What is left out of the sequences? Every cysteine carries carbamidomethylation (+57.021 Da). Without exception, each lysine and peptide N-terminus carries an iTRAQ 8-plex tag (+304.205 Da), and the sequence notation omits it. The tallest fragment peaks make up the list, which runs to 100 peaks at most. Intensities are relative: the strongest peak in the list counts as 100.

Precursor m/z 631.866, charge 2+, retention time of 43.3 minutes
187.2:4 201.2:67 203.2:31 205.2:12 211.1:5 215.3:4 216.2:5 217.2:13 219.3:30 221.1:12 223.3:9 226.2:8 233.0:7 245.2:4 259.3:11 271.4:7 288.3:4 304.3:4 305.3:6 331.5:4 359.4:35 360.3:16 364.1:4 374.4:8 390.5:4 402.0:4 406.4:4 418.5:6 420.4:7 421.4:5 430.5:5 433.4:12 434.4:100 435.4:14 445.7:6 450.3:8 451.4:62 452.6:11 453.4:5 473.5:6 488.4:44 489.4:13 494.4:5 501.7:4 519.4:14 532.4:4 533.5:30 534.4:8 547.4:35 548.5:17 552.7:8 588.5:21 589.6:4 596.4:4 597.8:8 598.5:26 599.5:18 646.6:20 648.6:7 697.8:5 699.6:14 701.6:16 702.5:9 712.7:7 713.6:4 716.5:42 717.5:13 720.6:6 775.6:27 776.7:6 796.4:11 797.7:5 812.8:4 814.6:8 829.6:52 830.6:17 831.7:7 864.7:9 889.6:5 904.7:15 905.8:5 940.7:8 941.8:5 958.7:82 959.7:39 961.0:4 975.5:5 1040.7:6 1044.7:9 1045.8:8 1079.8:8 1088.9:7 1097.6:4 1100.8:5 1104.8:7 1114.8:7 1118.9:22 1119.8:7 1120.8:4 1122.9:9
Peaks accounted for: 288.3 is y2; 359.4 is y3; 488.4 is y4; 716.5 is y6; 829.6 is y7; 434.4 is b1; 547.4 is b2; 646.6 is b3; 775.6 is b4; 904.7 is b5; 271.4 is y2-NH3; 406.4 is a1; 519.4 is a2; 435.4 is b1 M+1; 489.4 is y4 M+1; 548.5 is b2 M+1; 717.5 is y6 M+1; 776.7 is b4 M+1; 830.6 is y7 M+1; 905.8 is b5 M+1
Candidate sequences:
1) EIVEEAIR: almost certain
PTMs: only the fixed ones | Elemental formula: C48[13C]7H95N14[15N]O18 | Cleavages seen: 6 of 7 | Protein: Nuclear restricted protein in brain (Enc1, A0A8I5Y5L9) | Position in protein: 264-271 | Precursor neutral mass: 1261.717 Da | Stretches of unproven order: I7-R8

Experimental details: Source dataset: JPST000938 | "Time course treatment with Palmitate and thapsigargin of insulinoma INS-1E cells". The biological source of the sample is Rattus rattus. Sample details: material: INS-1E insulinoma cells; strain: INS-1E. The enzyme used for digestion was trypsin. The mass spectrometer used was LTQ Orbitrap Velos, with CID as the fragmentation method. Fragment tolerance: 0.5 m/z.